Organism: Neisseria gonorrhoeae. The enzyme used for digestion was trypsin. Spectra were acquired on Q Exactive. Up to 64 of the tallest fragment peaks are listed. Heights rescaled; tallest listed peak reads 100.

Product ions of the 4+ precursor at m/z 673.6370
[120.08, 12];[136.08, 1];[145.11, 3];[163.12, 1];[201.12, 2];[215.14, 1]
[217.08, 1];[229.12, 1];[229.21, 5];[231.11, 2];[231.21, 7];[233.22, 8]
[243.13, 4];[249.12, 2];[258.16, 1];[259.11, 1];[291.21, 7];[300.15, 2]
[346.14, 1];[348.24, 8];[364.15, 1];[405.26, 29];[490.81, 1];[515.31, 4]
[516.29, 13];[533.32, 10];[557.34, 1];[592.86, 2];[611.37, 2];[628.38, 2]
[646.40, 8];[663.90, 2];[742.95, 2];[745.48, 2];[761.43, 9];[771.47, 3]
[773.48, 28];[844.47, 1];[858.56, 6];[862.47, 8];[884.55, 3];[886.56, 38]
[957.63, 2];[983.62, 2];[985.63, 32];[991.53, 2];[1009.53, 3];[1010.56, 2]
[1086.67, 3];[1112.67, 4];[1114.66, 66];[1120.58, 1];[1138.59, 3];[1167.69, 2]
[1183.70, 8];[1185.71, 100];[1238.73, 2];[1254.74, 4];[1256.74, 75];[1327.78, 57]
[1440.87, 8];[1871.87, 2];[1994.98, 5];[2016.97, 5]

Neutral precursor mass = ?
Computed: 2690.519 Da. Method: (m/z − 1.00728) × 4.

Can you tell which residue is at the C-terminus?
Lysine, written K.

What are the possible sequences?
[iTRAQ4plex]-K[iTRAQ4plex]LGGEIVEAAAILEFTDLQGGK[iTRAQ4plex]
How sure: 99%
Other candidates: nothing close

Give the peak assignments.
120.08	imm. F
145.11	whole tag
201.12	internal VE-CO
215.14	internal EI-CO
217.08	internal TD
229.12	internal VE
231.11	internal FT-H2O
243.13	internal EI
249.12	internal FT
291.21	y1
300.15	internal GEI
346.14	internal FTD-H2O
348.24	y2
364.15	internal FTD
405.26	y3
515.31	y4-H2O
516.29	y4-NH3
533.32	y4
646.40	y5
745.48	a5
761.43	y6
773.48	b5
844.47	y7-H2O
858.56	a6
862.47	y7
886.56	b6
957.63	a7
985.63	b7
991.53	y8-H2O
1009.53	y8
1086.67	a8
1114.66	b8
1120.58	y9-H2O
1138.59	y9
1167.69	b9-H2O
1185.71	b9
1238.73	b10-H2O
1256.74	b10
1327.78	b11
1440.87	b12

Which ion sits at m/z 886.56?
m/z 886.56 is assigned as b6, that is, the first 6 residues (KLGGEI), charge 1+.